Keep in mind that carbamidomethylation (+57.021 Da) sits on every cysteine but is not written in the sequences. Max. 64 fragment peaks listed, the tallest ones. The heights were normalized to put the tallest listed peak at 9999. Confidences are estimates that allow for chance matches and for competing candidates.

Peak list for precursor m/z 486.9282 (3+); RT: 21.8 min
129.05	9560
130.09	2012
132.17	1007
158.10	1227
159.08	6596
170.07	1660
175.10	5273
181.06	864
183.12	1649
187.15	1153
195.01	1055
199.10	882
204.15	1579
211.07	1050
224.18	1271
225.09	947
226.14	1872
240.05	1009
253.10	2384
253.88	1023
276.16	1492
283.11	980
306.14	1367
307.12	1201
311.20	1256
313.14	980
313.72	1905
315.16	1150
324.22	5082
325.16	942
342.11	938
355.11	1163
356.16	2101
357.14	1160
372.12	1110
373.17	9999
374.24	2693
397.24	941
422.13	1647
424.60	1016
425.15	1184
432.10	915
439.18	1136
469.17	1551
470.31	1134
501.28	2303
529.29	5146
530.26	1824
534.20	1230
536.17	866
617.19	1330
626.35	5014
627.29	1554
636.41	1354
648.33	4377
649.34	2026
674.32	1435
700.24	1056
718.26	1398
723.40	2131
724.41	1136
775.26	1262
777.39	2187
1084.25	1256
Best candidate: ADHPLTTPPPKER, 0.99
Modifications: none
Chemical formula: C64H103N19O20
Calculated mass: 1457.7627 Da
Precursor mass error: +0.1 ppm
Intensity explained: 33%
Backbone bonds with an ion: 9 of 12
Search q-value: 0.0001
Taxon: Escherichia coli
Precursor neutral mass: 1457.763 Da
Order taken from the database: A1-D2, K11-E12
Peaks accounted for:
158.10 y(1)-NH3+
159.08 a(2)+
175.10 y(1)+
187.15 b(2)+
211.07 b(4)++
306.14 b(3)-H2O+
313.72 y(5)++
324.22 b(3)+
432.10 y(3)+
529.29 y(4)+
530.26 y(4)+ isotope
534.20 b(5)+
626.35 y(5)+
627.29 y(5)+ isotope
723.40 y(6)+
724.41 y(6)+ isotope

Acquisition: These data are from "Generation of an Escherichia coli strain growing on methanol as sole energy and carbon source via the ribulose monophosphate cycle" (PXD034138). The sample material stems from Escherichia coli. Sample details: material: cells. Protein digestion was performed with trypsin. Recorded on Orbitrap Fusion Lumos. Low-resolution MS/MS; allow 0.5 m/z on fragment masses.